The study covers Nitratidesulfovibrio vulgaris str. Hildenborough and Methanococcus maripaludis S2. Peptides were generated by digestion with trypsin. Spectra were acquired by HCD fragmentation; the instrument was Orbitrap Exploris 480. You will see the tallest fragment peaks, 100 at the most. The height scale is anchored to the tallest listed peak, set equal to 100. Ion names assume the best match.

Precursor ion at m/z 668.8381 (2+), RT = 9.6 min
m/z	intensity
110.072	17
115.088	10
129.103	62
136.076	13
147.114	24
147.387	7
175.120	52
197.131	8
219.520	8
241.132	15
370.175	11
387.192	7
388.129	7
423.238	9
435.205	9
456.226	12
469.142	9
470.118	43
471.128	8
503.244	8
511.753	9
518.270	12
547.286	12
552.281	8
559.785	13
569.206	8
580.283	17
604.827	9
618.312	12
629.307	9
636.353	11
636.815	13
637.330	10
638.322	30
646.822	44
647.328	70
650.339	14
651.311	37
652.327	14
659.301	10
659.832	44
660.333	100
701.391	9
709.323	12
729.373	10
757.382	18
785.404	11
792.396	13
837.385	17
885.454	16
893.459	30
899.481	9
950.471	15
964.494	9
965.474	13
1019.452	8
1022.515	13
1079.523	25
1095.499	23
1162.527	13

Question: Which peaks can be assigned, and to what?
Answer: 175.12 y1 +R | 580.28 y4 +QYN | 709.32 y5 +E | 837.39 y6 +Q | 950.47 y7 +L | 1079.52 y8 +E | 618.31 y9++ +R | 387.19 b3 +TRE | 757.38 b6 +LQE | 885.45 b7 +Q | 1162.53 b9 +YN | 435.21 y3-NH3 | 241.13 b2-NH3 | 370.18 b3-NH3 | 659.83 parent-H2O++ | 660.33 parent-NH3++ | 136.08 immonium Y

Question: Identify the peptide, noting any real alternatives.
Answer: TRELQEQYNR
Estimated confidence: confident, 99%

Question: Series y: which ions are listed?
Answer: y1, y4, y5, y6, y7, y8 and y9.

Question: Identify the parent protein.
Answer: Damage-control phosphatase ARMT1-like metal-binding domain-containing protein (DVU_1887, Q72AV3, Nitratidesulfovibrio vulgaris), residues 78 to 87.

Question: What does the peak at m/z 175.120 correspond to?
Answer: The peak at m/z 175.120 belongs to y1, i.e. the last residue (R), charge 1+.

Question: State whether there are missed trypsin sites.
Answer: The chain stayed uncut after R2, which makes 1.